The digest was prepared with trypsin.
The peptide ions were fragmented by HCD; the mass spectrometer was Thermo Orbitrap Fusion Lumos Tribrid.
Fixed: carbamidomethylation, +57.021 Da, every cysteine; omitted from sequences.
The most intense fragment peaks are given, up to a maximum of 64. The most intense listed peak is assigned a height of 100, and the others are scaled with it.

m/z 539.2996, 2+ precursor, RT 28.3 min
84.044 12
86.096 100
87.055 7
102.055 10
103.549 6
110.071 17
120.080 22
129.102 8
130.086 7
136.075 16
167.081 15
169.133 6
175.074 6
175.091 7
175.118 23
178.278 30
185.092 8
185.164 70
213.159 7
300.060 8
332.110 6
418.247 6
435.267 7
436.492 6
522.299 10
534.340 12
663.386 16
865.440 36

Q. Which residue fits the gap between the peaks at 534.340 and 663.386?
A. Subtraction gives 129.046, which matches the residue mass of glutamate (E) (129.043).

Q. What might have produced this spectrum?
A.
1. LVSDEVFIR (prob. 0.99)

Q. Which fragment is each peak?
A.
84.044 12 imm(E-H2O)
86.096 100 imm(L/I)
87.055 7 unassigned
102.055 10 imm(E)
103.549 6 unassigned
110.071 17 unassigned
120.080 22 imm(F)
129.102 8 unassigned
130.086 7 unassigned
136.075 16 unassigned
167.081 15 unassigned
169.133 6 unassigned
175.074 6 unassigned
175.091 7 unassigned
175.118 23 y1
178.278 30 unassigned
185.092 8 unassigned
185.164 70 a2
213.159 7 b2
300.060 8 unassigned
332.110 6 int SDE
418.247 6 y3-NH3
435.267 7 y3
436.492 6 unassigned
522.299 10 unassigned
534.340 12 y4
663.386 16 y5
865.440 36 y7

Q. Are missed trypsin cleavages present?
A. No missed cleavages.